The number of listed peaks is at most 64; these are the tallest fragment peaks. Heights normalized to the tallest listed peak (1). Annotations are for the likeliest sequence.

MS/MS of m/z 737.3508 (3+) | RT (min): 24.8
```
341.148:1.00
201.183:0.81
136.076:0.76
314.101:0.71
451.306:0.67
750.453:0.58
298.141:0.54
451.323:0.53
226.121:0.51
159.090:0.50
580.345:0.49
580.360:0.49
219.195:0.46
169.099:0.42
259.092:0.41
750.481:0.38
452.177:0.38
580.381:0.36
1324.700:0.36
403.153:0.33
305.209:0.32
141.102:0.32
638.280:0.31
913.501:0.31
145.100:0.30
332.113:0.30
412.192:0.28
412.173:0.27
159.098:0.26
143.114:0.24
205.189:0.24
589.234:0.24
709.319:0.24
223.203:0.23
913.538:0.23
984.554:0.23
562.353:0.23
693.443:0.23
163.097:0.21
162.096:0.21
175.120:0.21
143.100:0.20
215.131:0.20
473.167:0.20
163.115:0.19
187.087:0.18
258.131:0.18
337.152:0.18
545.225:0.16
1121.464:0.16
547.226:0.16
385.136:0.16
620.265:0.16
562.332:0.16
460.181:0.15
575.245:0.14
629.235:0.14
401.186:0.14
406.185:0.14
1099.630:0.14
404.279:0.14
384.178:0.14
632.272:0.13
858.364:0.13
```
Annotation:
- 451.323: y1 +K(itraq8)
- 580.360: y2 +E
- 693.443: y3 +L
- 750.453: y4 +G
- 913.538: y5 +Y
- 984.554: y6 +A
- 1324.700: y9 +PQD
- 332.113: b3 +ESD
- 403.153: b4 +A
- 589.234: b5 +W
- 562.353: y2-H2O
- 314.101: b3-H2O
- 385.136: b4-H2O
- 298.141: int(PAE)
- 341.148: int(PQD)
- 575.245: int(PQDAY)
- 632.272: int(PQDAYG)
- 638.280: int(PAEPQD)
- 136.076: Y immonium
- 159.090: W immonium
Interpretation: ESDAWPAEPQDAYGLEK(itraq8) (very high)
Calculated mass: 2209.0482 Da
Error: -8.0 ppm
Cleavages seen: 10 of 16
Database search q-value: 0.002
Stretches of unproven order: E1-D3, P6-E8, P9-D11

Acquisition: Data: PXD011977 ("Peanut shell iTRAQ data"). Derived from Arachis hypogaea. Experimental condition: run type: fraction series; material: shell; extract: high-pH reversed-phase peptide fraction; itraq channels: mixed treatment conditions. Proteolysis: trypsin. Mass spectrometer: TripleTOF 5600.